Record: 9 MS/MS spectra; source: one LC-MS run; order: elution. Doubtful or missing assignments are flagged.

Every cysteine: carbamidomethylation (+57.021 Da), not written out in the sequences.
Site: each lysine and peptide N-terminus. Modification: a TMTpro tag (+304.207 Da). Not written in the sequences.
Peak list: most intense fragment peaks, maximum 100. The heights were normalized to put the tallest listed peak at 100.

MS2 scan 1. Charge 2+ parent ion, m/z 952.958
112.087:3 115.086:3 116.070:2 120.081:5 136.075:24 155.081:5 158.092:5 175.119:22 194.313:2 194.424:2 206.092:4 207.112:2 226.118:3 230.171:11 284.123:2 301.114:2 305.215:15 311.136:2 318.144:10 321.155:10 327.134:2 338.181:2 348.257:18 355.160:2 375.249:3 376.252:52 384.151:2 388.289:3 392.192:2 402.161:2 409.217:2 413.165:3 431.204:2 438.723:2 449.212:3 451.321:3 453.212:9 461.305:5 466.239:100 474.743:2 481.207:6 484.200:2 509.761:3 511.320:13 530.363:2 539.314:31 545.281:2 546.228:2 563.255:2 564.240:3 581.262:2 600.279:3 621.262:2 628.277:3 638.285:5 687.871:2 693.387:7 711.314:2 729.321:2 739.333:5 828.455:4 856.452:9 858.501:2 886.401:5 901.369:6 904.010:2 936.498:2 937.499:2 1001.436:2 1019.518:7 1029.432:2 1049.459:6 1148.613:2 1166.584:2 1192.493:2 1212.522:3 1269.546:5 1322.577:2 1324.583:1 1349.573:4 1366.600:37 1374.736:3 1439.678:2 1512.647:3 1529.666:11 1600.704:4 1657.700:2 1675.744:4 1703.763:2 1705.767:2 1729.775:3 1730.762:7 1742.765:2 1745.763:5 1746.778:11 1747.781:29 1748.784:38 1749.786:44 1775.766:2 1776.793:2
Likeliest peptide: AYPGYYFTGDGAYR
How sure: confident
Fragment assignments:
ion	m/z
R-NH3 immonium	112.087
F immonium	120.081
Y immonium	136.075
int PG	155.081
y1-NH3	158.092
y1	175.119
int GDGA	301.114
tag ion	305.215
int YF	311.136
int YPG	318.144
y2-NH3	321.155
int YY	327.134
y2	338.181
a1	348.257
b1	376.252
int GYY	384.151
y3-NH3	392.192
y3	409.217
y4-NH3	449.212
y4	466.239
int YPGY	481.207
a2	511.320
b2	539.314
y5-H2O	563.255
y5-NH3	564.240
y5	581.262
y6-NH3	621.262
int PGYYF	628.277
y6	638.285
b4	693.387
int PGYYFT	729.321
y7	739.333
a5	828.455
b5	856.452
y8	886.401
b6	1019.518
y9	1049.459
b7	1166.584
y10	1212.522
y11	1269.546
y12-NH3	1349.573
y12	1366.600
b10	1439.678
y13-NH3	1512.647
y13	1529.666

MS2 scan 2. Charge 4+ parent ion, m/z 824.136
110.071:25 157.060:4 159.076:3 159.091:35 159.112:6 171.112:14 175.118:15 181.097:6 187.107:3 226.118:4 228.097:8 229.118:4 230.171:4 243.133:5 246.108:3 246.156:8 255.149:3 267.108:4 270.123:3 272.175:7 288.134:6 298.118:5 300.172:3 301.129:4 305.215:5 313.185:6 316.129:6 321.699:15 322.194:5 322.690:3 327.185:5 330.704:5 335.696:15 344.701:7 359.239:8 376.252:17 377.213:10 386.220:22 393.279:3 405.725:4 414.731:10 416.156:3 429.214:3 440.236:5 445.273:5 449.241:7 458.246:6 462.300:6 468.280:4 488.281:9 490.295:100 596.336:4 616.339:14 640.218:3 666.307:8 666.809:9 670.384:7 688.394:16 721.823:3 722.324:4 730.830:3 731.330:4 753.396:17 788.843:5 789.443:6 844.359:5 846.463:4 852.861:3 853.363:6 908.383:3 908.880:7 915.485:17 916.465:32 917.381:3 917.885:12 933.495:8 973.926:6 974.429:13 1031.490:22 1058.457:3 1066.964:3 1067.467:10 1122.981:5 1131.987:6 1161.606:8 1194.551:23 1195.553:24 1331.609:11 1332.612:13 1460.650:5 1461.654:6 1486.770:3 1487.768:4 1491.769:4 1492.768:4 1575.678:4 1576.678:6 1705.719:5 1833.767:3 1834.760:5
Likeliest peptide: ANPTTGSVEWLEEDEHYDYHQEIAR
How sure: confident
Fragment assignments:
ion	m/z
H immonium	110.071
int TG	159.076
W immonium	159.091
int SV-CO	159.112
y1	175.118
int SV	187.107
int TGS-H2O	228.097
int VE	229.118
int LE	243.133
int TGS	246.108
y2	246.156
int EH	267.108
int WL-CO	272.175
int EW-CO	288.134
int EW-H2O	298.118
int WL	300.172
int HY	301.129
tag ion	305.215
int EW	316.129
y3	359.239
b1	376.252
int HYD	416.156
int EWL	429.214
a2	462.300
y4	488.281
b2	490.295
y5	616.339
y10²⁺	666.307
y10²⁺ isotope	666.809
b4-H2O	670.384
b4	688.394
y11-H2O²⁺	721.823
y11-NH3²⁺	722.324
y11²⁺	730.830
y11²⁺ isotope	731.330
y6	753.396
b5	789.443
y13-NH3²⁺	844.359
b6	846.463
y13²⁺	852.861
y13²⁺ isotope	853.363
y14-H2O²⁺	908.383
y14-NH3²⁺	908.880
b7-H2O	915.485
y7	916.465
y14²⁺	917.381
b7	933.495
y15²⁺	973.926
y15²⁺ isotope	974.429
y8	1031.490
y16-NH3²⁺	1058.457
y16²⁺	1066.964
y17-NH3²⁺	1122.981
b9	1161.606
y9	1194.551
y9 isotope	1195.553
y10	1331.609
y10 isotope	1332.612
y11	1460.650
y11 isotope	1461.654
y12	1575.678
y12 isotope	1576.678
y14	1833.767
y14 isotope	1834.760

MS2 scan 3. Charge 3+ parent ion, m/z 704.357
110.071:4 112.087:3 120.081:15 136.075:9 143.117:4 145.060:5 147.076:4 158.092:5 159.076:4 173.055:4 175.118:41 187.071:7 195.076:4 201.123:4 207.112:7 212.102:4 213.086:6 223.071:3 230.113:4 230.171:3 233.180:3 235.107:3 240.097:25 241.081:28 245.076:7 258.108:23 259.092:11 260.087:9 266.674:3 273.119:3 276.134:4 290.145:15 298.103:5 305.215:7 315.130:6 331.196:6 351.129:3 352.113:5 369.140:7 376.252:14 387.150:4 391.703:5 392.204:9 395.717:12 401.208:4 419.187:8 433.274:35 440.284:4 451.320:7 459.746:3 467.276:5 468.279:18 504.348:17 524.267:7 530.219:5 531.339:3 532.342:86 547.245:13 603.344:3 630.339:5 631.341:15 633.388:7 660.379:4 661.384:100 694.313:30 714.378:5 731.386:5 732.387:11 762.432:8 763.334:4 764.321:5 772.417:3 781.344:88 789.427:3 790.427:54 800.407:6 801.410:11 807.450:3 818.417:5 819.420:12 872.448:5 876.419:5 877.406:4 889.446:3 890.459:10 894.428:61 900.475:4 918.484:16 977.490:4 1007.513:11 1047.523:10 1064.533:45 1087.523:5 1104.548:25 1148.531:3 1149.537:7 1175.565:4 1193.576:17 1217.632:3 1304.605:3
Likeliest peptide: AGVEEQEGLLSFQEDR
How sure: confident
Fragment assignments:
ion	m/z
R-NH3 immonium	112.087
F immonium	120.081
y1-NH3	158.092
int EG-CO	159.076
y1	175.118
int EG	187.071
int LS	201.123
int SF-CO	207.112
int EQ-CO	230.113
int SF	235.107
int EQ-H2O	240.097
int EE-H2O	241.081
int ED	245.076
int EQ	258.108
int EE	259.092
y2-NH3	273.119
int FQ	276.134
y2	290.145
tag ion	305.215
int QEG	315.130
int EEQ-H2O	369.140
b1	376.252
int EEQ	387.150
y3	419.187
b2	433.274
a3	504.348
y4-NH3	530.219
b3	532.342
y4	547.245
a4	633.388
b4	661.384
y5	694.313
a5	762.432
y6-H2O	763.334
y6-NH3	764.321
b5-H2O	772.417
y6	781.344
b5	790.427
y7-H2O	876.419
y7-NH3	877.406
y7	894.428
b6-H2O	900.475
b6	918.484
y8	1007.513
b7	1047.523
y9	1064.533
b8-NH3	1087.523
b8	1104.548
y10-H2O	1175.565
y10	1193.576
b9	1217.632
y11-NH3	1304.605

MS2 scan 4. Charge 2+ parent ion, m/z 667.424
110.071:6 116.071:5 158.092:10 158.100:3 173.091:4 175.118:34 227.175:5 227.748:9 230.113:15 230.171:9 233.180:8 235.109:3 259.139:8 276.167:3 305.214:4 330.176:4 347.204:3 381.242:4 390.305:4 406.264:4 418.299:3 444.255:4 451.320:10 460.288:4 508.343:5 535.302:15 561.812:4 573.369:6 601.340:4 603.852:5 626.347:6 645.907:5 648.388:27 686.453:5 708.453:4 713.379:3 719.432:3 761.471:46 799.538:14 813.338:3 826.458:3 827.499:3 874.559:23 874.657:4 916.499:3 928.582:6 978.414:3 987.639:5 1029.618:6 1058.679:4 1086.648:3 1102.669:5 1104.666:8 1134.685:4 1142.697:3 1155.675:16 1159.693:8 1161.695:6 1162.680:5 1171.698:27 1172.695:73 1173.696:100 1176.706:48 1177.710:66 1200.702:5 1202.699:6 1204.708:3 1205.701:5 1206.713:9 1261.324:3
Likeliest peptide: TEIIILATR
How sure: confident
Fragment assignments:
ion	m/z
y1-NH3	158.092
y1	175.118
y2-NH3	259.139
y2	276.167
tag ion	305.214
y3-NH3	330.176
y3	347.204
b1	406.264
y4	460.288
b2	535.302
y5	573.369
b3	648.388
y6	686.453
b4	761.471
y7	799.538
b5	874.559
y8	928.582
b6	987.639
b7	1058.679

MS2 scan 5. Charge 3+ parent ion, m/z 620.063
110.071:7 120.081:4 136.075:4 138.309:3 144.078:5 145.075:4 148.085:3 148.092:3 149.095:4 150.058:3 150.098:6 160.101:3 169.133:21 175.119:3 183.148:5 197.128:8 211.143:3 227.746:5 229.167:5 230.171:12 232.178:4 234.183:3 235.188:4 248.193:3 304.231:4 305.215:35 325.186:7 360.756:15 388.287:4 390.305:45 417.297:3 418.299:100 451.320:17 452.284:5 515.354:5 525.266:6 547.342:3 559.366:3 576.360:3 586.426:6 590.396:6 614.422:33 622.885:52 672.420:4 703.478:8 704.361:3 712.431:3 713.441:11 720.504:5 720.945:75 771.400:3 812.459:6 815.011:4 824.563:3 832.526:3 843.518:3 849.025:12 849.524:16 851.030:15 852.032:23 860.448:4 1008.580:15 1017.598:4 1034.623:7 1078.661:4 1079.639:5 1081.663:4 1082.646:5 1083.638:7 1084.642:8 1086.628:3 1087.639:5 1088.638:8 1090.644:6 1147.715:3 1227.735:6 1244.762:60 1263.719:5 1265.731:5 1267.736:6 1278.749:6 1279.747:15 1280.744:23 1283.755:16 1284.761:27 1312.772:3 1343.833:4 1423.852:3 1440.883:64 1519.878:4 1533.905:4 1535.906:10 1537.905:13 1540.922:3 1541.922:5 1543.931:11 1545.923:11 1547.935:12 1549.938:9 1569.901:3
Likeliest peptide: IPVPINAELRK
How sure: confident
Fragment assignments:
ion	m/z
int PV-CO	169.133
int PI-CO	183.148
int PV	197.128
int PI	211.143
tag ion	305.215
int PIN	325.186
y3²⁺	360.756
a1	390.305
b1	418.299
y1	451.320
y5-NH3²⁺	452.284
b2	515.354
int PINAE	525.266
a3	586.426
y2-NH3	590.396
b3	614.422
y8²⁺	622.885
y9²⁺	672.420
y3-NH3	703.478
y10-NH3²⁺	712.431
y3	720.504
y10²⁺	720.945
b5	824.563
y4-NH3	832.526
y6-NH3	1017.598
y6	1034.623
y7	1147.715
y8-NH3	1227.735
y8	1244.762
y9	1343.833
y10-NH3	1423.852
y10	1440.883

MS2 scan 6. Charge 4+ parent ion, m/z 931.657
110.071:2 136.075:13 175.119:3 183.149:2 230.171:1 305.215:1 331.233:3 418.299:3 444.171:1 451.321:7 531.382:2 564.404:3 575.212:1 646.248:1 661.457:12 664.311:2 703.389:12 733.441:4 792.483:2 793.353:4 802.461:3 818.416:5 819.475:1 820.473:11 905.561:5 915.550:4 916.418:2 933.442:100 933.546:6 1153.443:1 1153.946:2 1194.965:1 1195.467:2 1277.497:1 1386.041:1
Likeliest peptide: EDDEPEEEDEEEMGHAETYAEYMPIK
How sure: tentative
Fragment assignments:
ion	m/z
H immonium	110.071
Y immonium	136.075
tag ion	305.215
y3²⁺	331.233
y1	451.321
y2	564.404
y3	661.457
b3	664.311
b4	793.353

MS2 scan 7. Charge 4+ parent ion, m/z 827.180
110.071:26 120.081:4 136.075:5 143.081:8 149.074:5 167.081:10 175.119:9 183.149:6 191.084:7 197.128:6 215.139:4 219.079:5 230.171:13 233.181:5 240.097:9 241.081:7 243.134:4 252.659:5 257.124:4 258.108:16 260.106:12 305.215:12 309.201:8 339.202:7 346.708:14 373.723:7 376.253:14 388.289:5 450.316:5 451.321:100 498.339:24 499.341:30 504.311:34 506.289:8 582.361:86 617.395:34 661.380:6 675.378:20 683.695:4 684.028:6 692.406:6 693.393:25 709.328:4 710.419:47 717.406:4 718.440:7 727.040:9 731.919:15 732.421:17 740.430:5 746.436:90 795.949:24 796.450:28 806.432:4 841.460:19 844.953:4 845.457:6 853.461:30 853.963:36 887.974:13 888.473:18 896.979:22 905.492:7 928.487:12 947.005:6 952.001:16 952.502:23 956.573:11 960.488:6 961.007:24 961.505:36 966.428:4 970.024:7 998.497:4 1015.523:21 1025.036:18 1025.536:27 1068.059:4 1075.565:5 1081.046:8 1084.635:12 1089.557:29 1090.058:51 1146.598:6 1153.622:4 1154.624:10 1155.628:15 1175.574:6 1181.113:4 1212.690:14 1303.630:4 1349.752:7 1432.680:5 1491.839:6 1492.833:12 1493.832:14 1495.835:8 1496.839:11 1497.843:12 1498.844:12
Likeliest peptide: AQLEPLQQHLQDSQQEISSMQMK
How sure: confident
Fragment assignments:
ion	m/z
H immonium	110.071
int SM-CO	191.084
int LE-CO	215.139
int SM	219.079
int QE-H2O	240.097
int LE	243.134
int QQ	257.124
int QE	258.108
int MQ	260.106
tag ion	305.215
int PLQ	339.202
b1	376.253
y1	451.321
b2	504.311
y2	582.361
b3	617.395
b9²⁺	675.378
y3-H2O	692.406
y3-NH3	693.393
y3	710.419
int PLQQHL	717.406
a4	718.440
b10²⁺	731.919
b10²⁺ isotope	732.421
b4	746.436
b11²⁺	795.949
b11²⁺ isotope	796.450
y4	841.460
b12-NH3²⁺	844.953
b12-NH3²⁺ isotope	845.457
b12²⁺	853.461
b12²⁺ isotope	853.963
b13-H2O²⁺	887.974
b13-NH3²⁺	888.473
b13²⁺	896.979
y5	928.487
b14-H2O²⁺	952.001
b14-NH3²⁺	952.502
b6	956.573
b14²⁺	961.007
b14²⁺ isotope	961.505
y6-NH3	998.497
y6	1015.523
b15²⁺	1025.036
b15²⁺ isotope	1025.536
b16-NH3²⁺	1081.046
b7	1084.635
b16²⁺	1089.557
b16²⁺ isotope	1090.058
y17²⁺	1175.574
b18-NH3²⁺	1181.113
b8	1212.690
b9	1349.752

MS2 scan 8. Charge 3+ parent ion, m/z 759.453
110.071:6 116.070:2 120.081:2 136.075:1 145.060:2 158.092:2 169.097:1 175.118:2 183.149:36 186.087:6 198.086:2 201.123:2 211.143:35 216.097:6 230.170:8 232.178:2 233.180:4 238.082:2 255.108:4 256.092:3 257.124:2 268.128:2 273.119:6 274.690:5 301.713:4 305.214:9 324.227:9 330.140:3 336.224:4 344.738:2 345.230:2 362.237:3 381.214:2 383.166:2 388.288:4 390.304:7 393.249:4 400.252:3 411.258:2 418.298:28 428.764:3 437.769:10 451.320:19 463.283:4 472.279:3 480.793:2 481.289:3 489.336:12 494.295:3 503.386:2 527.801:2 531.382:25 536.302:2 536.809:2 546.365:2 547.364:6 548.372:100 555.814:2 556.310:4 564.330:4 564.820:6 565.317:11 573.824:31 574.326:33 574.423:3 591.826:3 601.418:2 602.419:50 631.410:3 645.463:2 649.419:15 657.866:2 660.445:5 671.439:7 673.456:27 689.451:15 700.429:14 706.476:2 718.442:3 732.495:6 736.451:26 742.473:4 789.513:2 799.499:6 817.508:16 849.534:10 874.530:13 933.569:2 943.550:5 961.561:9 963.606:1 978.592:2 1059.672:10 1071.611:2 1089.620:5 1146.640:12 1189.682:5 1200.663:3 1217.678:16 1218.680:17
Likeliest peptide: LLASQGSQGAPLLSTPK
How sure: confident
Fragment assignments:
ion	m/z
int GS	145.060
int QG-CO	158.092
int AP	169.097
int PL-CO	183.149
int QG	186.087
int SQ-H2O	198.086
int LS	201.123
int PL	211.143
int SQ	216.097
int SQG-H2O	255.108
int QGA	257.124
int SQG	273.119
y2²⁺	274.690
tag ion	305.214
int PLL	324.227
int GSQG	330.140
a1	390.304
int PLLS	411.258
b1	418.298
y1	451.320
a2	503.386
b2	531.382
y2	548.372
a3	574.423
b3	602.419
y3-H2O	631.410
y3	649.419
b4-H2O	671.439
b4	689.451
y4-H2O	718.442
y4	736.451
a5	789.513
b5-H2O	799.499
b5	817.508
y5	849.534
b6	874.530
a7	933.569
b7-H2O	943.550
b7	961.561
y7	1059.672
b8-H2O	1071.611
b8	1089.620
b9	1146.640
a10	1189.682
b10-NH3	1200.663
b10	1217.678
b10 isotope	1218.680

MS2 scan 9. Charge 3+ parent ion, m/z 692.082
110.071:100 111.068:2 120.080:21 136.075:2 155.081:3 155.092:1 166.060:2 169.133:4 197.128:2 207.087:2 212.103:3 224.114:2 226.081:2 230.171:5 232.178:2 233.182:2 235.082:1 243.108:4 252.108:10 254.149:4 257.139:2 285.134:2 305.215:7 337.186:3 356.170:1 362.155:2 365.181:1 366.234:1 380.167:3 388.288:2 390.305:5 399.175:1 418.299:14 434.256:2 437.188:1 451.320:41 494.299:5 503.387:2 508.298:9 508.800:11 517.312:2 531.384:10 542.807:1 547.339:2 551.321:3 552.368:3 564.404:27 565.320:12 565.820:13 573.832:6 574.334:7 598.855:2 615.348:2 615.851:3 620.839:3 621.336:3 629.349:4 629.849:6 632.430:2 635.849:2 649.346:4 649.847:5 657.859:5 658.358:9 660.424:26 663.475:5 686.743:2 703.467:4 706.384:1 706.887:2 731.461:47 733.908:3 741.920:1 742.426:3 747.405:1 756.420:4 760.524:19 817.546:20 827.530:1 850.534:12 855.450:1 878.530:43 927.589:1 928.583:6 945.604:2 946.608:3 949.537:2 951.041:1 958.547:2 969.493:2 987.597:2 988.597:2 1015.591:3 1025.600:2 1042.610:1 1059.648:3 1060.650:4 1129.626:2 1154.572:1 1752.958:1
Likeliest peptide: LLEAFHNQGPVIK
How sure: confident
Fragment assignments:
ion	m/z
H immonium	110.071
F immonium	120.080
int GP	155.081
int PV-CO	169.133
int PV	197.128
int HN-CO	224.114
int NQ	243.108
int HN	252.108
int GPV	254.149
int FH-CO	257.139
int FH	285.134
tag ion	305.215
int AFH	356.170
int HNQ	380.167
a1	390.305
int FHN	399.175
b1	418.299
int HNQG	437.188
y1	451.320
a2	503.387
b6²⁺	508.298
b6²⁺ isotope	508.800
b2	531.384
y2	564.404
b7²⁺	565.320
b7²⁺ isotope	565.820
y8²⁺	598.855
b8-NH3²⁺	620.839
b8-NH3²⁺ isotope	621.336
b8²⁺	629.349
a3	632.430
b9-NH3²⁺	649.346
b9-NH3²⁺ isotope	649.847
b9²⁺	657.859
b3	660.424
y3	663.475
a4	703.467
b10²⁺	706.384
b4	731.461
b11-NH3²⁺	747.405
y4	760.524
y5	817.546
a5	850.534
b5	878.530
y6-NH3	928.583
y6	945.604
a6	987.597
a6 isotope	988.597
b6	1015.591
y7	1059.648
y7 isotope	1060.650
b7	1129.626

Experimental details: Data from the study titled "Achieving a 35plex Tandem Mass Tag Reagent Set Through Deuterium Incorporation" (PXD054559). Source species: Homo sapiens. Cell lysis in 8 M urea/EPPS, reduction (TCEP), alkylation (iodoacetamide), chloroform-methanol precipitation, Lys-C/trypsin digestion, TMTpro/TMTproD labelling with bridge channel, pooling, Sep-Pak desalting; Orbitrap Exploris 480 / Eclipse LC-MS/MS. Recorded for this sample: material: cells. Proteolytic enzyme: trypsin. Fragmentation used: HCD.